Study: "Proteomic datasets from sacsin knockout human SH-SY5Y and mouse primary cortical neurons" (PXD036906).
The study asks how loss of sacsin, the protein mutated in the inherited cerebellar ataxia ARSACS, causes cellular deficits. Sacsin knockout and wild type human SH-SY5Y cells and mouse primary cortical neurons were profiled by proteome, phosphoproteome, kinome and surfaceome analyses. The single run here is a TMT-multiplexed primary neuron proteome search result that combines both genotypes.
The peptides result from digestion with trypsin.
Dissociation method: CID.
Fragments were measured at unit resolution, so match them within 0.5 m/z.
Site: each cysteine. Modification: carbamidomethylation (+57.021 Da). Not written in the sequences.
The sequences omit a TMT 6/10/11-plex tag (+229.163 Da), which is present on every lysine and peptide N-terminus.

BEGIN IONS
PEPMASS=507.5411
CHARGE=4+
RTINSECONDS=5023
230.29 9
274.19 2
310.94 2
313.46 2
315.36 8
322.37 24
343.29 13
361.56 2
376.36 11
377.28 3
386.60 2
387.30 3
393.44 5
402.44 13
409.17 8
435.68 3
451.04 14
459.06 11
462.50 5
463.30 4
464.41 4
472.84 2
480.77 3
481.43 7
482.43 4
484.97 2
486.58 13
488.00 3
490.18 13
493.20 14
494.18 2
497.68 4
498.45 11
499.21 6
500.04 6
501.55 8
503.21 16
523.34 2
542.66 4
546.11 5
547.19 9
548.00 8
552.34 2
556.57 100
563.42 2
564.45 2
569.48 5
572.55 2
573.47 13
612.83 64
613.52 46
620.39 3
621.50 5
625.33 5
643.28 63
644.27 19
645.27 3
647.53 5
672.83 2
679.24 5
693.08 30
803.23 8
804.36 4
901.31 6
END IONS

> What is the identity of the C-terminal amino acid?
Arginine (R).

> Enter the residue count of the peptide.
Peptide length = 15 residues.

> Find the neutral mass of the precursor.
2026.135 Da [(m/z − 1.00728) × 4].

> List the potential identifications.
RVVVIESVLCPSHFR
Probability: 0.99

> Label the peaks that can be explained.
230.29 -> y3 2+, 322.37 -> y5 2+ or y2, 402.44 -> y6 2+, 459.06 -> y3 or y7 2+, 503.21 -> p-H2O 4+, 546.11 -> y4, 547.19 -> b8-H2O 2+, 556.57 -> b8 2+, 612.83 -> b9 2+, 625.33 -> y5-H2O, 643.28 -> y5, 644.27 -> y5 isotope, 693.08 -> b10 2+, 803.23 -> y6, 804.36 -> y6 isotope